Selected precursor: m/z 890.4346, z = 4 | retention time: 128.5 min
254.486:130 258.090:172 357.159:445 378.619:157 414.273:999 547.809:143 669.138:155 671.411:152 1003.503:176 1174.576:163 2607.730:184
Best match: C[Carbamidomethyl]PVVFRGPNGASAGVGAQHSQC[Carbamidomethyl]FGPWYASVPGLK
Reliability: possible
Observed mass: 3557.709 Da
Peak assignments:
mz,ion
258.090,b2
357.159,b3
414.273,y4
671.411,y7

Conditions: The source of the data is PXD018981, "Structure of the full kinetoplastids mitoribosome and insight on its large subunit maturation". Organisms in this study: Leishmania tarentolae and Trypanosoma cruzi cruzi. Proteins were proteolysed with trypsin. The data come from Q Exactive.